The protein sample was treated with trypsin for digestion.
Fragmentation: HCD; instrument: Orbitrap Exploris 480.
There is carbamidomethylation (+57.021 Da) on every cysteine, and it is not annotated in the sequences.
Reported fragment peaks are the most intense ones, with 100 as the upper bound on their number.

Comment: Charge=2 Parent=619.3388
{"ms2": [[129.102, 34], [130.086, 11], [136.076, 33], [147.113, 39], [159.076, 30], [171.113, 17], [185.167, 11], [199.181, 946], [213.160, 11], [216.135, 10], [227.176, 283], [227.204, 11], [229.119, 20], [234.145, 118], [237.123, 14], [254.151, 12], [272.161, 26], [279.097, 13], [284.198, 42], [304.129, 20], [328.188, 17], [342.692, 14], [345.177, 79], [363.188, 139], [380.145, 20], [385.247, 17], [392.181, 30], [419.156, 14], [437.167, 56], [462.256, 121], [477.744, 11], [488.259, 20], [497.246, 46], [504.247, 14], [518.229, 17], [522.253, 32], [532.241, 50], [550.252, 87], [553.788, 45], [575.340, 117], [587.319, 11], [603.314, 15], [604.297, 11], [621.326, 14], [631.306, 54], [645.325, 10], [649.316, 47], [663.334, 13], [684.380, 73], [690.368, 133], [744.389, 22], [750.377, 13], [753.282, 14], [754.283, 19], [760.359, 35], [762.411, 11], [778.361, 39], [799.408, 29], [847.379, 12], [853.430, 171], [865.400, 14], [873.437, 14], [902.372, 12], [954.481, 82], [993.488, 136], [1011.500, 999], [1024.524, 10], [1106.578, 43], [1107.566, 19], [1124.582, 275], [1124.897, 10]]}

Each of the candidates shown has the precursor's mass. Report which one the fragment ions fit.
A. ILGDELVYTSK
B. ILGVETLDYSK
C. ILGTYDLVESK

Option C, ILGTYDLVESK. For the b and y ions, the match counts are 8 for A, 8 for B and 15 for C.

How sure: confident, 99%
Explained peaks:
129.102 → y1-H2O+
130.086 → y1-NH3+
136.076 → Y immonium
147.113 → y1+
159.076 → int. GT
171.113 → int. LG
185.167 → int. LV-CO
199.181 → a2+
213.160 → int. LV
216.135 → y2-H2O+
227.176 → b2+
229.119 → int. DL
234.145 → y2+
254.151 → int. LGT-H2O
272.161 → int. LGT
279.097 → int. YD
284.198 → b3+
328.188 → int. DLV
345.177 → y3-H2O+
363.188 → y3+
380.145 → int. TYD
385.247 → b4+
392.181 → int. YDL
437.167 → int. GTYD
462.256 → y4+
477.744 → y8++
497.246 → y9-H2O++
553.788 → y10-H2O++
575.340 → y5+
645.325 → b6-H2O+
663.334 → b6+
690.368 → y6+
853.430 → y7+
954.481 → y8+
993.488 → y9-H2O+
1011.500 → y9+
1106.578 → y10-H2O+
1107.566 → y10-NH3+
1124.582 → y10+